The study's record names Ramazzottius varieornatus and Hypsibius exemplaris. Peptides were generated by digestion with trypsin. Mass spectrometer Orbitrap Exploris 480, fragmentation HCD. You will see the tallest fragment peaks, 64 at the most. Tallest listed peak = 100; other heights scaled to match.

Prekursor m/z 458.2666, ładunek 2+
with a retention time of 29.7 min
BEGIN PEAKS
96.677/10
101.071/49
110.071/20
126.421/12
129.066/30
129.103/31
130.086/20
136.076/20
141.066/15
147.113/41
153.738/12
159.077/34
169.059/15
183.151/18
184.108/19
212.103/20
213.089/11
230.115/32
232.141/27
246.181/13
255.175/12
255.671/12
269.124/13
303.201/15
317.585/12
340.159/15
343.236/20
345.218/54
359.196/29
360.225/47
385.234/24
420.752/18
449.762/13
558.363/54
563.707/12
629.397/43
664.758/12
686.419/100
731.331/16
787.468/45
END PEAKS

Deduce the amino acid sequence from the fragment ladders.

Precursor at m/z 458.2666 and 2+, hence neutral mass 914.519 Da.

y ladder as read from the C-terminus, with water plus a proton (19.018) as the base:
y1 147.113: +128.095 = K
y2 246.181: +99.068 = V
y3 303.201: +57.020 = G
y4 360.225: +57.024 = G
y6 558.363: +198.138 = a mass that would fit V + V
y7 629.397: +71.034 = A
y8 686.419: +57.022 = G
y9 787.468: +101.049 = T
Between the last y ion and the whole peptide (MH+): 128.06 = a gap (could be Q, or A + G, in either order)

b ladder as read from the N-terminus, with a proton (1.007) as the base:
b 129.066: +128.059 = a gap (could be Q, or A + G, in either order)
b 230.115: +101.049 = T

These singly charged ions give only part of the sequence: <gap 128.059>TGA<gap 198.138>GGVK.

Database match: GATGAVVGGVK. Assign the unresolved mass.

GA weighs 128.059, for the gap of 128.059.
VV weighs 198.137, for the gap of 198.138.
Whole peptide: calculated 914.519 Da, measured 914.519.

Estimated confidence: secure
Peak annotations: 101.071 a2+, 129.066 b2+, 129.103 y1-H2O+, 130.086 y1-NH3+, 141.066 int(TG-H2O), 147.113 y1+, 159.077 int(TG), 212.103 b3-H2O+, 230.115 b3+, 246.181 y2+, 269.124 b4-H2O+, 303.201 y3+, 340.159 b5-H2O+, 360.225 y4+, 385.234 y9-H2O++, 420.752 y10-H2O++, 558.363 y6+, 629.397 y7+, 686.419 y8+, 787.468 y9+